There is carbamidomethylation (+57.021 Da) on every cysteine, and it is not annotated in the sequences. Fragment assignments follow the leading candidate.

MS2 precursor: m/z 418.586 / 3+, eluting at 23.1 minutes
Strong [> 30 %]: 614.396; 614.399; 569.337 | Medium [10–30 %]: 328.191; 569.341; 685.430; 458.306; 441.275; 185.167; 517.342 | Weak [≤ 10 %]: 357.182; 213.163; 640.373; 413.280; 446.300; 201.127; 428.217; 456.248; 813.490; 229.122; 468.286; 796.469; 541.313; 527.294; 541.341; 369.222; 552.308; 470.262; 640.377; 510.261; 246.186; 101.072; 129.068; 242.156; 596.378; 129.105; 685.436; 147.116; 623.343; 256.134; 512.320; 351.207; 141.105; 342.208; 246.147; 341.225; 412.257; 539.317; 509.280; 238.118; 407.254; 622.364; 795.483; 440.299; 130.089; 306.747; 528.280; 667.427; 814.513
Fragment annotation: 147.12 y1 +K; 246.19 y2 +V; 446.30 y4 +SI; 517.34 y5 +A; 614.40 y6 +P; 685.43 y7 +A; 813.49 y8 +Q; 407.25 y8++; 213.16 b2 +VI; 328.19 b3 +D; 441.28 b4 +L; 569.34 b5 +Q; 640.37 b6 +A; 129.11 y1-H2O; 130.09 y1-NH3; 596.38 y6-H2O; 667.43 y7-H2O; 795.48 y8-H2O; 796.47 y8-NH3; 552.31 b5-NH3; 622.36 b6-H2O; 623.34 b6-NH3; 185.17 a2; 413.28 a4; 541.34 a5; 201.13 int SI; 229.12 int ID; 256.13 int PAS; 342.21 int IDL; 357.18 int DLQ; 428.22 int DLQA; 468.29 int PASIV; 101.07 Imm-Q
First choice: VIDLQAPASIVK
Reliability: 99%
Modified residues: none; Elemental formula: C57H100N14O17; Calculated monoisotopic mass: 1252.7391 Da; Share of listed intensity explained: 71%; Bonds covered: 9 of 11; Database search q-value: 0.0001; Residues whose order the peaks leave open: V1-I2, S9-I10

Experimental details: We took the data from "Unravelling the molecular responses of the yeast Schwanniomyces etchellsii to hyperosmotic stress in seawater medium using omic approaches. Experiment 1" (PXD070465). Sample details: organism: Schwanniomyces etchellsii; strain: CECT 11406; material: yeast cells. Proteins were proteolysed with trypsin. Tandem mass spectra were obtained on TripleTOF 6600+.